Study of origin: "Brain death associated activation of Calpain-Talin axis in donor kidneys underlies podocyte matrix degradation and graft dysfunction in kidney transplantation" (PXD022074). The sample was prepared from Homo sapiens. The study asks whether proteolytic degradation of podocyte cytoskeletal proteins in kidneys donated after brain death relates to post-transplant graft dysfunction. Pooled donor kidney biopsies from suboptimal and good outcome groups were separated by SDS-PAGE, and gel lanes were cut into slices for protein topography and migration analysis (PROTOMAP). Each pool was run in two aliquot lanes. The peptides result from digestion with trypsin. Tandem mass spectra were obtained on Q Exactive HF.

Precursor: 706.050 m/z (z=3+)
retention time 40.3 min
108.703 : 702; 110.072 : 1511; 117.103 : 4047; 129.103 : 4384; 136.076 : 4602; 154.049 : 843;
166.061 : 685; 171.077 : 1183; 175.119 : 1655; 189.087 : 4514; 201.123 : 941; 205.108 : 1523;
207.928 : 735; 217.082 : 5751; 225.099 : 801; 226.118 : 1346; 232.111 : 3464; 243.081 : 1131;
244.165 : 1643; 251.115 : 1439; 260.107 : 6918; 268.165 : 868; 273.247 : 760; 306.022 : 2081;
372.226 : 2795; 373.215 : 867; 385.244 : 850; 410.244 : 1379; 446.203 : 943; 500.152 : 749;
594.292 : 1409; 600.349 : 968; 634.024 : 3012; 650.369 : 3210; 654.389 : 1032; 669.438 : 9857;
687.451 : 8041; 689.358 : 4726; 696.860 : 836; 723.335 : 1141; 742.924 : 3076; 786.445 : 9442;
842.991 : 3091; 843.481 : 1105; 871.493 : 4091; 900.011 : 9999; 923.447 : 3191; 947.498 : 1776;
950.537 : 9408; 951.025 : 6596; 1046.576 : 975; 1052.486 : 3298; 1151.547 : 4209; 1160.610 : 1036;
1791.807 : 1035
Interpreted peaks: y1 +R = 175.119, y11++ = 650.369, y13++ +GK = 742.924, y14++ +S = 786.445, y15++ +L = 842.991, y16++ +G = 871.493, y17++ +G = 900.011, y18++ +T = 950.537, y18+++ = 634.024, b2 +SE = 217.082, y3-NH3 = 372.226, y5-H2O = 600.349, a2 = 189.087
Match: SETGGLSGKPLRDLSTQTIR - probable, 90%
Calculated mass: 2115.1284 Da | From protein: Dihydroorotate dehydrogenase (quinone), mitochondrial (DHODH, Q02127) | Taxon: Homo sapiens | Measured neutral mass: 2115.128 Da | Residues the ladder does not order: S1-E2, G8-K9, P10-I19